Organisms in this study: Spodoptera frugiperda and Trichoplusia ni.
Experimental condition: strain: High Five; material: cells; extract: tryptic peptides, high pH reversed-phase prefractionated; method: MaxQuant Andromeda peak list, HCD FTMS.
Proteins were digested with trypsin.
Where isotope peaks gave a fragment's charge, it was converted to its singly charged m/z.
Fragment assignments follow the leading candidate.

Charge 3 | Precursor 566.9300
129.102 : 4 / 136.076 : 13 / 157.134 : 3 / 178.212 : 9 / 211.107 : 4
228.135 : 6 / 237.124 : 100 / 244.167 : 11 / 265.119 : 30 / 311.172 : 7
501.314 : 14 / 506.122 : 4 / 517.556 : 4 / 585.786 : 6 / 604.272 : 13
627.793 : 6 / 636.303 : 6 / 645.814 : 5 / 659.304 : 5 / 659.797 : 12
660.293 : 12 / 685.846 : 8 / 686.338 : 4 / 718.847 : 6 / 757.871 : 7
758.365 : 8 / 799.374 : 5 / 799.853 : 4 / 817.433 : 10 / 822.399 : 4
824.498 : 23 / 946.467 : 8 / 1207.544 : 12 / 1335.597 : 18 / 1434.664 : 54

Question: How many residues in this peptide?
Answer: The peptide is 14 residues long.

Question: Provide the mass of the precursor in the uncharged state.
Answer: By the relation M = (m/z − 1.00728) × 3, M is 1697.768 Da.

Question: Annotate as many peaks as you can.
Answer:
  244.17 y2 +PK
  501.31 y4 +TR
  946.47 y8
  1207.54 y10 +NM[+15.9949]
  604.27 y10++
  1335.60 y11 +Q
  1434.66 y12 +V
  799.37 y13++ +Y
  265.12 b2 +TY
  129.10 y1-H2O
  659.30 y11-H2O++
  659.80 y11-NH3++
  237.12 a2
  228.14 internal-VQ
  136.08 immonium Y
  660.29 y11-NH3++ isotope

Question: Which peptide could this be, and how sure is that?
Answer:
* TYVQNM[+15.9949]ESNDTRPK | near certain

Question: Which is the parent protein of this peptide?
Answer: RNA-binding protein 28 (LOC113500134, A0A7E5W7H9, Trichoplusia ni), residues 105 to 118.

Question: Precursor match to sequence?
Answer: The computed m/z is 566.9299; the error is therefore +0.2 ppm.

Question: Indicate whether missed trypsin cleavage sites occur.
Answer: Missed cleavages: none.